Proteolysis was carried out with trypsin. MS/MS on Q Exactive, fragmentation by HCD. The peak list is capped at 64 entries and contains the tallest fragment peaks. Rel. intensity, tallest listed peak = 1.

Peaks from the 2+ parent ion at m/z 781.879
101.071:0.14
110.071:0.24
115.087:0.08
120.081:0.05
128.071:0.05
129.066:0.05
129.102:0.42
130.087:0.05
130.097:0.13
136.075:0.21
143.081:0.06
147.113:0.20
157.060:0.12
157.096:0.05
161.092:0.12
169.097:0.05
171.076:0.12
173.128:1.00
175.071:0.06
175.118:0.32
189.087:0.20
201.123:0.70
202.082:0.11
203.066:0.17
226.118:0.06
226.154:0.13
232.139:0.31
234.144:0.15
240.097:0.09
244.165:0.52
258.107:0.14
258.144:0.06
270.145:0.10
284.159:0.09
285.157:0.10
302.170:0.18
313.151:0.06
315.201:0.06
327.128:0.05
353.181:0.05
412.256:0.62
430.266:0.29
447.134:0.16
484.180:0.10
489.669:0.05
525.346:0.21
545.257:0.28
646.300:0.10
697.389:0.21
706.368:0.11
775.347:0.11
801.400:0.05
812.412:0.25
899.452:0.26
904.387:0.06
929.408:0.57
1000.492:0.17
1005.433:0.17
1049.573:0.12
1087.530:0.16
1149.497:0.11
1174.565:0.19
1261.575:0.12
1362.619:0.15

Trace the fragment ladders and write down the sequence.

Precursor neutral mass is 1561.743 Da (m/z 781.879, charge state 2+).

y ladder from the C-terminus, baseline water + proton = 19.018:
y1 147.113: +128.095 = K
y2 244.165: +97.052 = P
y3 315.201: +71.036 = A
y4 412.256: +97.055 = P
y5 525.346: +113.090 = L/I
y7 697.389: +172.043 = possibly D + G
y8 812.412: +115.023 = maybe D
y9 899.452: +87.040 = S
y10 1000.492: +101.040 = T
y11 1087.530: +87.038 = S
y12 1174.565: +87.035 = S
What remains between the final y ion and the whole peptide (MH+)? 388.19 = a stretch of undetermined residues

Reading the b ions from the N-terminus, with a proton (1.007) as the start:
b2 201.123: +200.116 = possibly L/I + S, or T + V
b3 302.170: +101.047 = T

Given the precursor mass, the b ion at 302.170 and the y ion at 1174.565 break bonds that are 87.02 apart: S

That gives <gap 200.116>TSSSTS<gap 115.023><gap 172.043>LPAPK; these steps do not settle the rest. Any L could be I.

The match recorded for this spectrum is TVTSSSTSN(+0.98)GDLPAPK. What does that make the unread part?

The gap of 200.116 is TV, calculated 200.116.
The gap of 115.023 is N(+0.98), calculated 115.027.
The gap of 172.043 is GD, calculated 172.048.
Total: 1561.747 Da calculated, 1561.743 Da from the precursor.

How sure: 99%
Labelled peaks: {"y1": 147.113, "y2": 244.165, "y3": 315.201, "y4": 412.256, "y5": 525.346, "y7": 697.389, "y8": 812.412, "y9": 899.452, "y10": 1000.492, "y11": 1087.530, "y12": 1174.565, "y13": 1261.575, "y14": 1362.619, "b2": 201.123, "b3": 302.170, "y1-18": 129.102, "y1-17": 130.087, "y2-18": 226.154, "b3-18": 284.159, "b6-18": 545.257, "b7-18": 646.300, "a2": 173.128, "internal SS-18": 157.060, "internal TS-28": 161.092, "internal PA": 169.097, "internal TS-18": 171.076, "internal SS": 175.071, "internal TS": 189.087, "internal SN(+0.98)": 203.066}